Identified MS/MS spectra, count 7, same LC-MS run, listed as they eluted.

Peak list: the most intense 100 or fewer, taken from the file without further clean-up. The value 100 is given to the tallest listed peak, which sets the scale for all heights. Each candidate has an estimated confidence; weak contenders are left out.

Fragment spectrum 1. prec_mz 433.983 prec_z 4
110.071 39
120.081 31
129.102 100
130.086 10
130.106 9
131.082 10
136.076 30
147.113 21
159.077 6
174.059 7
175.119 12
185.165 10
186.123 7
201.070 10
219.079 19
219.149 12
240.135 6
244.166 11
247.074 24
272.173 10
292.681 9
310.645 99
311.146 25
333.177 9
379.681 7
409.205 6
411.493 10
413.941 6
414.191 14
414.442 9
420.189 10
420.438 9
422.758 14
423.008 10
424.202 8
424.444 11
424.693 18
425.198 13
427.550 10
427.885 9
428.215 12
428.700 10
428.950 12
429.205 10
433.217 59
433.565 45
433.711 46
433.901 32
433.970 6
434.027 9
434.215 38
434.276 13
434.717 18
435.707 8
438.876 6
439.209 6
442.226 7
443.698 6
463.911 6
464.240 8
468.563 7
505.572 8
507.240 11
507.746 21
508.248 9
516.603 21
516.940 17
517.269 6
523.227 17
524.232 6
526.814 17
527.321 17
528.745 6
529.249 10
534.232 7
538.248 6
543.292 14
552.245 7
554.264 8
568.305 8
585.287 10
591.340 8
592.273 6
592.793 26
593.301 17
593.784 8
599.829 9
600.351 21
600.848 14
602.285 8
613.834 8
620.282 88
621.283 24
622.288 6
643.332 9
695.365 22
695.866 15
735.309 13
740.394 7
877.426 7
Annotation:
175.119 → y1 +R
292.681 → y5 2+
613.834 → y10 2+
695.365 → y11 2+ +Y
463.911 → y11 3+
516.603 → y13 3+ +SA
186.123 → b2 +GK
136.076 → Y immonium
516.940 → y13 3+ iso1
695.866 → y11 2+ iso1
Candidate: GKSAYQDRDKPAQIR
Assignment confidence: strong, 90%
Mods: none; Matched intensity: 9%; Bonds covered: 5 of 14; Neutral mass: 1731.903 Da; Order taken from the database: G1-K2, S3-A4, Q6-K10, P11-I14

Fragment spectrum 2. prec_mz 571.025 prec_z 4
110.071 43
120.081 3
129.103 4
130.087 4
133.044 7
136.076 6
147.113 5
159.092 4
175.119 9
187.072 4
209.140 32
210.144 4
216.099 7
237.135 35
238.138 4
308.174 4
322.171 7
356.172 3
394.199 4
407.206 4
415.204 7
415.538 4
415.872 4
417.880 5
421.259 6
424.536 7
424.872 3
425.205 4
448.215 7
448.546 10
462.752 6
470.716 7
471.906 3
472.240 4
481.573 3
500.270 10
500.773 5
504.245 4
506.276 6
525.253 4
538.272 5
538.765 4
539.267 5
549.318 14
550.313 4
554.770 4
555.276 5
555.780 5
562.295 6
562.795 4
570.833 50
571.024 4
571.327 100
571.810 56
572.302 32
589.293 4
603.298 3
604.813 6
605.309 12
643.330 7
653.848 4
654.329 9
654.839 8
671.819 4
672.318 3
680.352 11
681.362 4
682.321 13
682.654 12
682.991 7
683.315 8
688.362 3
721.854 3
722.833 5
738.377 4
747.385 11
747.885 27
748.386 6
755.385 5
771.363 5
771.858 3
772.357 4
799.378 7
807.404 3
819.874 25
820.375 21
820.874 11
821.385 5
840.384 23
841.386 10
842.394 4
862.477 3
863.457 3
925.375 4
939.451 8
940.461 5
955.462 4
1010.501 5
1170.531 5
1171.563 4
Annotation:
175.119 → y1 +R
421.259 → y3 +FV
549.318 → y4 +Q
680.352 → y5 +M
840.384 → y6 +C(cam)
939.451 → y7 +V
1010.501 → y8 +A
1170.531 → y9 +C(cam)
722.833 → y11 2+ +HH
771.363 → y12 2+ +P
819.874 → y13 2+ +P
682.321 → y17 3+
237.135 → b2 +HV
506.276 → b5 +PTA
643.330 → b6 +H
322.171 → b6 2+
424.536 → b11 3+
671.819 → b12 2+ +A
448.215 → b12 3+
209.140 → a2
571.024 → precursor 4+
407.206 → internal PTAH
110.071 → H immonium
120.081 → F immonium
133.044 → C(cam) immonium
210.144 → a2 iso1
238.138 → b2 iso1
424.872 → b11 3+ iso1
425.205 → b11 3+ iso2
448.546 → b12 3+ iso1
672.318 → b12 2+ iso1
682.654 → y17 3+ iso1
682.991 → y17 3+ iso2
771.858 → y12 2+ iso1
772.357 → y12 2+ iso2
820.375 → y13 2+ iso1
820.874 → y13 2+ iso2
841.386 → y6 iso1
842.394 → y6 iso2
940.461 → y7 iso1
Candidate: HVPTAHPPHHC(cam)AVC(cam)MQFVR
Assignment confidence: very strong, 99%
Mods: carbamidomethylation on C11 and carbamidomethylation on C14; Matched intensity: 43%; Bonds covered: 13 of 18; Neutral mass: 2280.071 Da; Order taken from the database: H1-V2, P3-A5, F17-V18

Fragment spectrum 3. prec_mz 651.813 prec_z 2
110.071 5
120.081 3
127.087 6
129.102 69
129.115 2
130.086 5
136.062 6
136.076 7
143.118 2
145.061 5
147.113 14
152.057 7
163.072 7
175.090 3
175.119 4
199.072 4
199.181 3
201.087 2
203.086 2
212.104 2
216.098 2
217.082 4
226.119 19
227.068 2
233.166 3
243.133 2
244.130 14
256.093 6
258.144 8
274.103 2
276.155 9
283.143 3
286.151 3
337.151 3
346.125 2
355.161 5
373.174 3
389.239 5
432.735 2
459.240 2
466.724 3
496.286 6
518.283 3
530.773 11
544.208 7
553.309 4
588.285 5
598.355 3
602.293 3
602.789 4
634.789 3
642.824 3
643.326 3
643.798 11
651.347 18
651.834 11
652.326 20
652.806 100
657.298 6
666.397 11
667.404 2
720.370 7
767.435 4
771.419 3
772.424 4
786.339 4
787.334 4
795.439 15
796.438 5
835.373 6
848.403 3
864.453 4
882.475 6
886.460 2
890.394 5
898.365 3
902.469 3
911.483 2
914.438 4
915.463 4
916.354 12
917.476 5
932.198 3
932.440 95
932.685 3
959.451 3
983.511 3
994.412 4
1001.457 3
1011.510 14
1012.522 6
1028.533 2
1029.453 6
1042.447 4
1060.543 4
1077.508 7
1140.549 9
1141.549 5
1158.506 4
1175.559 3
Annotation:
163.072 → y2 +GS
286.151 → b2 +RE
496.286 → b4 +PL
553.309 → b5 +G
666.397 → b6 +L
795.439 → b7 +E
882.475 → b8 +S
1011.510 → b9 +E
1140.549 → b10 +E
145.061 → y2-H2O
274.103 → y3-H2O
864.453 → b8-H2O
432.735 → b8-H2O 2+
129.115 → a1
767.435 → a7
983.511 → a9
667.404 → b6 iso1
796.438 → b7 iso1
1012.522 → b9 iso1
1141.549 → b10 iso1
Candidate: REPLGLESEEGS
Assignment confidence: very strong, 99%
Mods: none; Matched intensity: 15%; Bonds covered: 8 of 11; Neutral mass: 1301.611 Da; Order taken from the database: R1-E2, P3-L4, G11-S12

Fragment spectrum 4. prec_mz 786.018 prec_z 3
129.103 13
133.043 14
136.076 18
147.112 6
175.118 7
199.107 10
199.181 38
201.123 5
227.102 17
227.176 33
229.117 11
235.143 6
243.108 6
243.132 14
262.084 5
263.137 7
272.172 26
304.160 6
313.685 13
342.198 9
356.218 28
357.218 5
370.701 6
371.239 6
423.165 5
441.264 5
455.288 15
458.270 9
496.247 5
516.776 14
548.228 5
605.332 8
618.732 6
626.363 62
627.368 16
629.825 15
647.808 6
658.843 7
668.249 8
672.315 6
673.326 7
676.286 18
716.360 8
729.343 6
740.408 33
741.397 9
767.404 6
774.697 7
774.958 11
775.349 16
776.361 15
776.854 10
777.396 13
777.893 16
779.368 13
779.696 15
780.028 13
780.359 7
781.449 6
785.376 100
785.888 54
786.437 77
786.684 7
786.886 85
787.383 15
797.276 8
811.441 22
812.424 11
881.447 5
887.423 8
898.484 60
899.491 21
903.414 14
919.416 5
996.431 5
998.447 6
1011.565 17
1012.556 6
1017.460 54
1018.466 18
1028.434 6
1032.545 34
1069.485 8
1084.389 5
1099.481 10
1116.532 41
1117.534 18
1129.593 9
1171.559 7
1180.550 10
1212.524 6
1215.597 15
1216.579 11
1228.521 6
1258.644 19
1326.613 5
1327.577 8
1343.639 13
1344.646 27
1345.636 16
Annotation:
175.118 → y1 +R
272.172 → y2 +P
371.239 → y3 +V
458.270 → y4 +S
626.363 → y6 +PA
313.685 → y6 2+
740.408 → y7 +N
370.701 → y7 2+
811.441 → y8 +A
898.484 → y9 +S
1011.565 → y10 +I
263.137 → b2 +VY
423.165 → b3 +C(cam)
668.249 → b5 +NM
1084.389 → b9
881.447 → y9-NH3
235.143 → a2
133.043 → C(cam) immonium
136.076 → Y immonium
627.368 → y6 iso1
899.491 → y9 iso1
Candidate: VYC(cam)NMETGETC(cam)ISANPASVPR
Assignment confidence: very strong, 99%
Mods: carbamidomethylation on C3 and carbamidomethylation on C11; Matched intensity: 23%; Bonds covered: 13 of 20; Neutral mass: 2355.032 Da; Order taken from the database: V1-Y2, N4-M5, E6-E9, T10-C11, P16-A17
Probable co-eluting peptide: ILEVVNQVQDEER, charge 2, m/z 785.91; its peaks: b2 227.176, y2 304.160, b3 356.218, b4 455.288, y4 548.228, y5 676.286, y7 903.414, y8 1017.460, y9 1116.532, y10 1215.597

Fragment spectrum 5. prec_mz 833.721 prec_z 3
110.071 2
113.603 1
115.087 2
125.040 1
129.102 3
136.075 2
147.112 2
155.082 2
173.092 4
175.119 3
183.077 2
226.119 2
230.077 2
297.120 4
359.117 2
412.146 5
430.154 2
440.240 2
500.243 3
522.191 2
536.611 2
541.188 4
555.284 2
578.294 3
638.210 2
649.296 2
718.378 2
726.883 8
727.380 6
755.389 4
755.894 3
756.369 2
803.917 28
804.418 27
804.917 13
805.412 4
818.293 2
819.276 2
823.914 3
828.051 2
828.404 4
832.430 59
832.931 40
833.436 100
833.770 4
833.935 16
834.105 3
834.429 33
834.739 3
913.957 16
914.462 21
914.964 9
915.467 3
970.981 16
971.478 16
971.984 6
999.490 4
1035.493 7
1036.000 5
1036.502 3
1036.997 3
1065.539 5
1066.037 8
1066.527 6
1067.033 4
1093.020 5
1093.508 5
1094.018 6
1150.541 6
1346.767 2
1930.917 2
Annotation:
175.119 → y1 +R
999.490 → y8
500.243 → y8 2+
578.294 → y9 2+ +R
726.883 → y12 2+ +PSL
755.389 → y13 2+ +G
803.917 → y14 2+ +P
913.957 → y16 2+ +YG
970.981 → y17 2+ +N
1035.493 → y18 2+ +E
1093.020 → y19 2+ +D
430.154 → b4
823.914 → y15-NH3 2+
183.077 → b2-H2O
297.120 → b3-H2O
412.146 → b4-H2O
541.188 → b5-H2O
818.293 → b7-H2O
819.276 → b7-NH3
173.092 → a2
828.051 → precursor-NH3 3+
155.082 → internal GP
230.077 → internal ND
359.117 → internal NDE
136.075 → Y immonium
727.380 → y12 2+ iso1
755.894 → y13 2+ iso1
804.418 → y14 2+ iso1
804.917 → y14 2+ iso2
805.412 → y14 2+ iso3
914.462 → y16 2+ iso1
914.964 → y16 2+ iso2
915.467 → y16 2+ iso3
971.478 → y17 2+ iso1
971.984 → y17 2+ iso2
1036.000 → y18 2+ iso1
1036.502 → y18 2+ iso2
1036.997 → y18 2+ iso3
Candidate: EANDENYGPGPSLRPPNVAC(cam)WR
Assignment confidence: strong, 90%
Mods: carbamidomethylation on C20; Matched intensity: 43%; Bonds covered: 10 of 21; Neutral mass: 2498.141 Da; Order taken from the database: E1-N3, Y7-G8, P11-L13, P15-W21

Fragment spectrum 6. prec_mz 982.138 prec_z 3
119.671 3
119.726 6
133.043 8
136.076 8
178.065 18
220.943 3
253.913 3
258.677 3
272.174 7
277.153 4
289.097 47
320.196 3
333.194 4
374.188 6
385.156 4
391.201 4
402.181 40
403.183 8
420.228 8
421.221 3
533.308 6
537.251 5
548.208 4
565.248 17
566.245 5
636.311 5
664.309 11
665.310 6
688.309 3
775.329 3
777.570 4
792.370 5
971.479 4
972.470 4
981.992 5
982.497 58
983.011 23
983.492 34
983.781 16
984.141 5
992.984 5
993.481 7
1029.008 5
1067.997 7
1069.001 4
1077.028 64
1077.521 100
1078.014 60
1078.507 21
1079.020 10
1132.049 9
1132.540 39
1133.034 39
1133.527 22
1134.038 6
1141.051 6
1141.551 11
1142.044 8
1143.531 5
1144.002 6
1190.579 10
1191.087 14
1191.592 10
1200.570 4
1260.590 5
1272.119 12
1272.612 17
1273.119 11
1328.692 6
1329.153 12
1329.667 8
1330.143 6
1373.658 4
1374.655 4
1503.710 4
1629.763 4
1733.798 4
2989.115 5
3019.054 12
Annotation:
333.194 → y2 +WK
420.228 → y3 +S
533.308 → y4 +I
971.479 → y8
992.984 → y17 2+
1077.028 → y19 2+ +PA
1141.051 → y20 2+ +Q
1190.579 → y21 2+ +V
1272.119 → y22 2+ +Y
289.097 → b2 +C(cam)Q
402.181 → b3 +L
565.248 → b4 +Y
664.309 → b5 +V
792.370 → b6 +Q
1067.997 → y19-H2O 2+
1132.049 → y20-H2O 2+
1132.540 → y20-NH3 2+
385.156 → b3-NH3
548.208 → b4-NH3
133.043 → a1
374.188 → a3
537.251 → a4
277.153 → internal LY
391.201 → internal YVQ
136.076 → Y immonium
403.183 → b3 iso1
665.310 → b5 iso1
993.481 → y17 2+ iso1
1077.521 → y19 2+ iso1
1078.014 → y19 2+ iso2
1078.507 → y19 2+ iso3
1133.034 → y20-NH3 2+ iso1
1133.527 → y20-NH3 2+ iso2
1134.038 → y20-NH3 2+ iso3
1141.551 → y20 2+ iso1
1142.044 → y20 2+ iso2
1191.087 → y21 2+ iso1
1191.592 → y21 2+ iso2
1272.612 → y22 2+ iso1
1273.119 → y22 2+ iso2
Candidate: C(cam)QLYVQPAGGLEQQYTHSSTYISWK
Assignment confidence: strong, 90%
Mods: carbamidomethylation on C1; Matched intensity: 67%; Bonds covered: 10 of 24; Neutral mass: 2943.392 Da; Order taken from the database: C1-Q2, P7-A8, G9-H17, S18-Y21, W24-K25

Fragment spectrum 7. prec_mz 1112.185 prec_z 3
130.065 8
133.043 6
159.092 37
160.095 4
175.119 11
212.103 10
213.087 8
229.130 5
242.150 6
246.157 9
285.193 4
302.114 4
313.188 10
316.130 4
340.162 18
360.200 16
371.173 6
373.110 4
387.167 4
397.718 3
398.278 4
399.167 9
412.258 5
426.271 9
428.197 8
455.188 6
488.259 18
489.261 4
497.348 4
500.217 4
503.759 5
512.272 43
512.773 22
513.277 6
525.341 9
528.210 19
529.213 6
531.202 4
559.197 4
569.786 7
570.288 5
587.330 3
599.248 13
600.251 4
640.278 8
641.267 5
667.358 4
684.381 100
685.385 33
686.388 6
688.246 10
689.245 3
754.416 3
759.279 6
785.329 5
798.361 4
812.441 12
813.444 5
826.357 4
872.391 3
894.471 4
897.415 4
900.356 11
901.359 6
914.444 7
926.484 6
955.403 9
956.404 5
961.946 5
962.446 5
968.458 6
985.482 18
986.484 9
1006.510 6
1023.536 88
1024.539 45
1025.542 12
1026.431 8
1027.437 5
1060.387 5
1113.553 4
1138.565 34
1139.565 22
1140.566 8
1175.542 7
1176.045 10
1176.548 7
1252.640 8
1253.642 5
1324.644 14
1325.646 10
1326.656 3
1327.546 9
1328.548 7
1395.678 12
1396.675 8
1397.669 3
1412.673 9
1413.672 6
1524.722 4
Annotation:
175.119 → y1 +R
246.157 → y2 +A
360.200 → y3 +N
488.259 → y4 +Q
587.330 → y5 +V
684.381 → y6 +P
812.441 → y7 +Q
926.484 → y8 +N
1023.536 → y9 +P
512.272 → y9 2+
1138.565 → y10 +D
569.786 → y10 2+
1324.644 → y11 +W
1395.678 → y12 +A
1524.722 → y13 +E
961.946 → y16 2+ +PDW
1175.542 → y20 2+
242.150 → b3 +ALG
313.188 → b4 +A
426.271 → b5 +L
525.341 → b6 +V
754.416 → b8 +DN
914.444 → b9 +C(cam)
985.482 → b10 +A
1252.640 → b13 +PGL
1412.673 → b14 +C(cam)
229.130 → y2-NH3
667.358 → y6-NH3
1006.510 → y9-NH3
503.759 → y9-NH3 2+
897.415 → b9-NH3
968.458 → b10-NH3
285.193 → a4
398.278 → a5
497.348 → a6
212.103 → internal PN
213.087 → internal PD
302.114 → internal DW
316.130 → internal WE
340.162 → internal PNQ
371.173 → internal LC(cam)P
387.167 → internal WEA
399.167 → internal PDW
428.197 → internal PGLC(cam)
455.188 → internal DPNQ
528.210 → internal PDWE
559.197 → internal C(cam)PDW
599.248 → internal PDWEA
640.278 → internal PGLC(cam)PD
785.329 → internal PDWEAW
133.043 → C(cam) immonium
159.092 → W immonium
160.095 → W immonium iso1
489.261 → y4 iso1
512.773 → y9 2+ iso1
513.277 → y9 2+ iso2
529.213 → internal PDWE iso1
570.288 → y10 2+ iso1
600.251 → internal PDWEA iso1
685.385 → y6 iso1
686.388 → y6 iso2
813.444 → y7 iso1
962.446 → y16 2+ iso1
986.484 → b10 iso1
1024.539 → y9 iso1
1025.542 → y9 iso2
1139.565 → y10 iso1
1140.566 → y10 iso2
1176.045 → y20 2+ iso1
1176.548 → y20 2+ iso2
1253.642 → b13 iso1
1325.646 → y11 iso1
1326.656 → y11 iso2
1396.675 → y12 iso1
1397.669 → y12 iso2
1413.672 → b14 iso1
Candidate: ALGALVDNC(cam)APGLC(cam)PDWEAWDPNQPVQNAR
Assignment confidence: very strong, 99%
Mods: carbamidomethylation on C9 and carbamidomethylation on C14; Matched intensity: 87%; Bonds covered: 22 of 29; Neutral mass: 3333.533 Da; Order taken from the database: A1-G3, D7-N8, P11-L13, P15-W17

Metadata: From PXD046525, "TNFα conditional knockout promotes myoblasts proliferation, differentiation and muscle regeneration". Species sampled: Mus musculus. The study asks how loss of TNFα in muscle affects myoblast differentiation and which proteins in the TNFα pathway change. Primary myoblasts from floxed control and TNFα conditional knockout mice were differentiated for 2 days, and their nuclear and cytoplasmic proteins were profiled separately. Sample details: material: primary myoblasts; genotype: floxed control (Tnf flox); time: 2 days differentiation; extract: cytoplasmic protein fraction. Proteolysis was carried out with trypsin. Instrument: Orbitrap Exploris 480, HCD.